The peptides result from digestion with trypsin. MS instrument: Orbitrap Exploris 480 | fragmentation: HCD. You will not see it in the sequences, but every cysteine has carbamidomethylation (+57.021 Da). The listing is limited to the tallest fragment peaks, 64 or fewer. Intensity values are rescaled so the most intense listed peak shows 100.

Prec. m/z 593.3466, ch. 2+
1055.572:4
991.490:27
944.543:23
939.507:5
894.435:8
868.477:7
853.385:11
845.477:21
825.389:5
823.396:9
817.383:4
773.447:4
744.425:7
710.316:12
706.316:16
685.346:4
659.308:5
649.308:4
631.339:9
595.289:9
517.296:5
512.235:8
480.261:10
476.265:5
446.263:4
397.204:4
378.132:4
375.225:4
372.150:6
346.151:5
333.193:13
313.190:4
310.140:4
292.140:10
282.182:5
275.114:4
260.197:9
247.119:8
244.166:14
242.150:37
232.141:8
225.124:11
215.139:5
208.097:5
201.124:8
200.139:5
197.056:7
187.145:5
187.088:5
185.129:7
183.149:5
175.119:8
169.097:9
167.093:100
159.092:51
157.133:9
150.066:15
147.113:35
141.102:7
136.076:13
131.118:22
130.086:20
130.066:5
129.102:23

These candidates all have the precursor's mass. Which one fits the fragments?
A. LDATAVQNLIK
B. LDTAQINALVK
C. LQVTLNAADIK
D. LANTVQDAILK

Result: C, LQVTLNAADIK.

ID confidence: almost certain, 99%
Marked peaks:
129.102: y1-18
130.086: y1-17
147.113: y1
225.124: b2-17
242.150: b2
260.197: y2
372.150: int(NAAD)
375.225: y3
446.263: y4
517.296: y5
631.339: y6
744.425: y7
845.477: y8
944.543: y9
1055.572: y10-17